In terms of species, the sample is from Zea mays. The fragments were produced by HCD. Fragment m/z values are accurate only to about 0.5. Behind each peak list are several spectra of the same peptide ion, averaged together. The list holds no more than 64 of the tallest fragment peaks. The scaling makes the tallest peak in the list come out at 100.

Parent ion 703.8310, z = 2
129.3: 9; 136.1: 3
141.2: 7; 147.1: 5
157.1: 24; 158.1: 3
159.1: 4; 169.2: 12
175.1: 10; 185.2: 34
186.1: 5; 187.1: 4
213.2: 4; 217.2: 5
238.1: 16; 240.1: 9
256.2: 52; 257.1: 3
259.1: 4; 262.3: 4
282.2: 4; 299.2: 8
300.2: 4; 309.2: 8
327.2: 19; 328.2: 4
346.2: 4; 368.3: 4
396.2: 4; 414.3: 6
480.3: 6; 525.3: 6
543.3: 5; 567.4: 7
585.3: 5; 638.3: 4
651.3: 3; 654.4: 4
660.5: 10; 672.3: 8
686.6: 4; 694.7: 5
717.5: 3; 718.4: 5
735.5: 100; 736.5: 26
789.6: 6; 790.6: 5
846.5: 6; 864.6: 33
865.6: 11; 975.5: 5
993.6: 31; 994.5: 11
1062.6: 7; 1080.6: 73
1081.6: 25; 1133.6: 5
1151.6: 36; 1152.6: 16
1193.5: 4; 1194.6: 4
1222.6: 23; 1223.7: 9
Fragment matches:
* 175.1 = y1
* 262.3 = y2
* 480.3 = y4
* 567.4 = y5
* 638.3 = y6
* 735.5 = y7
* 368.3 = y7(2+)
* 864.6 = y8
* 993.6 = y9
* 1080.6 = y10
* 1151.6 = y11
* 1222.6 = y12
* 660.5 = y13(2+)
* 185.2 = b2
* 256.2 = b3
* 327.2 = b4
* 414.3 = b5
* 543.3 = b6
* 672.3 = b7
* 717.5 = y7-H2O
* 718.4 = y7-NH3
* 846.5 = y8-H2O
* 975.5 = y9-H2O
* 1062.6 = y10-H2O
* 1133.6 = y11-H2O
* 238.1 = b3-H2O
* 309.2 = b4-H2O
* 396.2 = b5-H2O
* 525.3 = b6-H2O
* 654.4 = b7-H2O
* 299.2 = a4
* 157.1 = a2 or y1-H2O
* 736.5 = y7+i
* 865.6 = y8+i
* 994.5 = y9+i
* 1081.6 = y10+i
* 1152.6 = y11+i
* 1223.7 = y12+i
Peptide matches:
  SPAASEEPASFASR 99%
PTMs: none | Elemental formula: C59H91N17O23 | Share of listed intensity explained: 84% | Backbone bonds with an ion: 12 of 13 | Residues the ladder does not order: F11-A12